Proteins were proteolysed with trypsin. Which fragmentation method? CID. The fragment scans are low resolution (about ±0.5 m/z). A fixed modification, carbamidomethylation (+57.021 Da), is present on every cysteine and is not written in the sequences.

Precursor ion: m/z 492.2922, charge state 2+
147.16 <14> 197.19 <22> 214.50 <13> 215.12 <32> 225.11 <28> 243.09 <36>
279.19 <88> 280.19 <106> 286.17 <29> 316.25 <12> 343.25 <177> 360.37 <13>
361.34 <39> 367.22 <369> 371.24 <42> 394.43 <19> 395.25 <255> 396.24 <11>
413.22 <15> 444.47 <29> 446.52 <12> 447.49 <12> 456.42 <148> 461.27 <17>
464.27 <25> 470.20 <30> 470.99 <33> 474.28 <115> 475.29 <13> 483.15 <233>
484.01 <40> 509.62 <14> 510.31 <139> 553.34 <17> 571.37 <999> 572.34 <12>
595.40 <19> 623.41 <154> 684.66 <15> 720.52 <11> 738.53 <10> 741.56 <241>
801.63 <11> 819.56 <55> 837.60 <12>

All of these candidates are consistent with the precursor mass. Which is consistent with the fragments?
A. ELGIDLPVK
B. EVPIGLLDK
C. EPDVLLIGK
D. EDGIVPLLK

A
Matched b and y ion counts: 12 for A, 2 for B, 2 for C and 3 for D.

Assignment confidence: 99%
Peak labels: a2 215.12; b2-18 225.11; b2 243.09; y5^2 286.17; y3 343.25; y7^2 371.24; b4-18 395.25; b4-18 iso1 396.24; y4 456.42; precursor-18^2 483.15; b5-18 510.31; y5 571.37; y5 iso1 572.34; b6-18 623.41; y7 741.56; b8-18 819.56